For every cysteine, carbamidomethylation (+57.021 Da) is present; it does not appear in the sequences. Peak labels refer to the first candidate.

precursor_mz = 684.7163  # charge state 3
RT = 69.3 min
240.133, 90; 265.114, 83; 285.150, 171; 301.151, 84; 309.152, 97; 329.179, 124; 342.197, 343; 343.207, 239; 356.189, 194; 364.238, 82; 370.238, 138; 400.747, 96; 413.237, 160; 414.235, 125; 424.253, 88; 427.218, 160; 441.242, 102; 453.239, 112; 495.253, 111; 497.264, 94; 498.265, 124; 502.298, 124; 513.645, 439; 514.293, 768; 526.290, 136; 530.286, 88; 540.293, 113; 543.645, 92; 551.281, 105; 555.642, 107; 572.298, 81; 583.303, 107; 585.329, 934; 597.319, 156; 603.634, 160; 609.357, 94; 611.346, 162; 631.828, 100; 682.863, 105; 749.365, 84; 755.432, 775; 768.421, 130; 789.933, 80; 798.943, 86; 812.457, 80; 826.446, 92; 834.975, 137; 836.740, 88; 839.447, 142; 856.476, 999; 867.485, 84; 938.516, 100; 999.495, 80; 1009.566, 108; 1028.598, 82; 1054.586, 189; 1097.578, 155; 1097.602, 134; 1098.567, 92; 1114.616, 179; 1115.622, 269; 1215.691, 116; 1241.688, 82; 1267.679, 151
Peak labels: 514.293: y4+ | 585.329: y5+ +A | 755.432: y7+ +AV | 856.476: y8+ +T | 1114.616: y10+ +SK[+43.0058] | 342.197: b3+ +DLL | 413.237: b4+ +A | 768.421: b9+ | 839.447: b10+ +A | 938.516: b11+ +V | 497.264: y4-NH3+ | 1009.566: y9-H2O+ | 1097.602: y10-NH3+ | 1267.679: y12-NH3+ | 285.150: internal AGGV | 329.179: internal AAVS
What it could be:
  DLLAGGVAAAVSK[+43.0058]TAVAPIER | 40%
  something unlisted | 60%

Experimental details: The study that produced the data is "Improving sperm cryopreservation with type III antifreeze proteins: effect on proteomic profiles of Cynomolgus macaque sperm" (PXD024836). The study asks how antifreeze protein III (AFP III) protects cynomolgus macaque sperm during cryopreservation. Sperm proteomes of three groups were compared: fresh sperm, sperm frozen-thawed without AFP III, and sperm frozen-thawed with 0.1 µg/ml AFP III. Conditions of this sample: organism: Macaca fascicularis; material: sperm. The digesting enzyme was trypsin. Measured on timsTOF Pro.